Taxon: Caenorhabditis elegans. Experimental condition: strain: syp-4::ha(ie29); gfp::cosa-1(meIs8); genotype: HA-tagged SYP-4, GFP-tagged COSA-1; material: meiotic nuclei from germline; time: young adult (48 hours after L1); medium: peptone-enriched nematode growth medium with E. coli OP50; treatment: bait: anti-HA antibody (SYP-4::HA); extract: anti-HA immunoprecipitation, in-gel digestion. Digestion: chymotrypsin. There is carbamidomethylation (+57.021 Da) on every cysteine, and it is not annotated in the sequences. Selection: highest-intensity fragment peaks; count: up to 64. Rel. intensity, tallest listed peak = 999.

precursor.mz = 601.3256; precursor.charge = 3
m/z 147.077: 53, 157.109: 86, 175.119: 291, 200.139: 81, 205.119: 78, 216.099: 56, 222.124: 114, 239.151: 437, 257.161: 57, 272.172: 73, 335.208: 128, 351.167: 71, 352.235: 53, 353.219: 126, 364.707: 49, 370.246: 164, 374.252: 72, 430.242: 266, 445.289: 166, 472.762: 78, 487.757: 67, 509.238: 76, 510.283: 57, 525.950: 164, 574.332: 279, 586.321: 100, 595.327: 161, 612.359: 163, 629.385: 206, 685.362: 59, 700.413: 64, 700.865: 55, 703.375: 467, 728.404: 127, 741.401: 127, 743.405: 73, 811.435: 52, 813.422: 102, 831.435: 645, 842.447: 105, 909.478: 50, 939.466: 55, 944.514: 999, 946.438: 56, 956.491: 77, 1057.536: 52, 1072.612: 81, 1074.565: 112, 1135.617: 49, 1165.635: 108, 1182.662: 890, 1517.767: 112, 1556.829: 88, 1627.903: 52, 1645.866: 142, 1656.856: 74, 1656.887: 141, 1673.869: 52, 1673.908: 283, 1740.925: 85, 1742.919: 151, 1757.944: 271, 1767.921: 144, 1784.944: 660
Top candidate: RKSVQETNTEARRVQ - 0.99
Chemical formula: C72H128N28O26
Mass error: -0.3 ppm
Backbone bonds with an ion: 8 of 14
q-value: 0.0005
From protein: Synaptonemal complex protein 4 (syp-4, Q9N5K3)
Position in protein: 120-134
Species: Caenorhabditis elegans
Residues whose order the peaks leave open: S3-E6, T7-N8, T9-E10, A11-R12
Peaks accounted for: 147.077 y1, 629.385 y5, 430.242 y7²⁺, 1074.565 y9, 1517.767 y13, 1645.866 y14, 728.404 b6, 364.707 b6²⁺, 700.865 b12²⁺, 1556.829 b13, 612.359 y5-NH3, 741.401 y6-NH3, 842.447 y7-NH3, 956.491 y8-NH3, 1057.536 y9-NH3, 700.413 a6, 595.327 precursor-H2O³⁺